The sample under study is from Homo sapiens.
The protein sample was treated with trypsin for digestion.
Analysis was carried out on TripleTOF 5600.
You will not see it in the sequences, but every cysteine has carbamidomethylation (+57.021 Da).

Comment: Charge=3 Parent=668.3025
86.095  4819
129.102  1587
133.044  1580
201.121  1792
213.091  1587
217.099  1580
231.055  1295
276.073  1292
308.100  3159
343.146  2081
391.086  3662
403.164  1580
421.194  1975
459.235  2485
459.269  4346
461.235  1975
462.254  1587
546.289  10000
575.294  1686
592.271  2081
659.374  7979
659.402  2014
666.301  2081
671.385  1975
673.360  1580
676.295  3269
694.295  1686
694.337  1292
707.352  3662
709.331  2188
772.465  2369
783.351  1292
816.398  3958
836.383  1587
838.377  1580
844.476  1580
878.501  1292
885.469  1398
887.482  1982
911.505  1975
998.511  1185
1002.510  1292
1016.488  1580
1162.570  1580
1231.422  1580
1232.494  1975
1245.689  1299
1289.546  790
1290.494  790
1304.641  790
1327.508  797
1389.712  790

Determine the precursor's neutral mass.
The neutral mass is 2001.886 Da, from (m/z − 1.00728) × 3.

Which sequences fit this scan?
1. CFLSWFCDDILSPNTK: 99%

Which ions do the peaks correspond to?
[(86.10, "imm. L/I"), (129.10, "y1-18"), (133.04, "a1"), (308.10, "b2"), (421.19, "b3"), (546.29, "y5"), (659.37, "y6"), (676.30, "b5-18"), (694.30, "b5"), (772.47, "y7"), (783.35, "y13-17^2"), (887.48, "y8"), (1002.51, "y9")]

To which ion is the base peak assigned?
The signal at m/z 546.289 corresponds to y5, namely the last 5 residues (SPNTK), charge 1+.